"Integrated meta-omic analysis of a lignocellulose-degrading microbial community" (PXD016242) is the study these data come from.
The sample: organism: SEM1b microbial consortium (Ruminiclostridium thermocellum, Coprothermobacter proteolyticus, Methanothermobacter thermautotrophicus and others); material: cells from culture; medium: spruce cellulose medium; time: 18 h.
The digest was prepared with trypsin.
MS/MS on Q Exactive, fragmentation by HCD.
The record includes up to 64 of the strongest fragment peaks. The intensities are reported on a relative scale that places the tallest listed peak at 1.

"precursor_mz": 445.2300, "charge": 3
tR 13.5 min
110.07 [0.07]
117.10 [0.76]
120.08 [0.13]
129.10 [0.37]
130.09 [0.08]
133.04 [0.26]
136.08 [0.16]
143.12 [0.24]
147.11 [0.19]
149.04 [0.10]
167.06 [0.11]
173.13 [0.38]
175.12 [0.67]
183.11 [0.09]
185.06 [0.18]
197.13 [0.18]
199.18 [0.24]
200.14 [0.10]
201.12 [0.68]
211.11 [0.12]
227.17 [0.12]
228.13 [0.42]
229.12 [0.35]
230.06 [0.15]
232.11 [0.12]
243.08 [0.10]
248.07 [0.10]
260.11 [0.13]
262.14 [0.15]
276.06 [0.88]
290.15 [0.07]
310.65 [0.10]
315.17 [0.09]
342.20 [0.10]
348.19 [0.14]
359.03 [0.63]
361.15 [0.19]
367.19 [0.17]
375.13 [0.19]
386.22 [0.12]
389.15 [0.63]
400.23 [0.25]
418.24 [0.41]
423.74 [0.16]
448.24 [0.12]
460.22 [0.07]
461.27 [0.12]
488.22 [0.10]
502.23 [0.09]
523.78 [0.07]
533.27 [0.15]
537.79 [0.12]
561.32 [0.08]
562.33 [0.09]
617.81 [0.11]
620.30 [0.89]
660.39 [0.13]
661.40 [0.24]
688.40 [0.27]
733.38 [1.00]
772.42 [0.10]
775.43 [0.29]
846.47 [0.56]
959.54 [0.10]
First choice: VC(cam)DIILSDKDR (99%)
Chemical formula: C55H96N16O20S
Precursor mass error: -1.9 ppm
Intensity explained: 41%
Protein match: Aspartokinase (Cthe_1375, A3DF78)
Residues the ladder does not order: none
Peak assignments: 733.38 y6 | 620.30 y5 | 175.12 y1 | 389.15 C(cam)DI internal | 846.47 y7 | 418.24 y3 | 133.04 imm(C(cam)) | 400.23 y3-18 | 375.13 b3 | 367.19 y6^2 | 423.74 y7^2 | 533.27 y4 | 260.11 b2 | 537.79 y9^2 | 232.11 a2 | 617.81 y10^2 | 488.22 b4 | 310.65 y5^2 | 342.20 DII internal | 959.54 y8 | 502.23 C(cam)DII internal | 290.15 y2 | 460.22 a4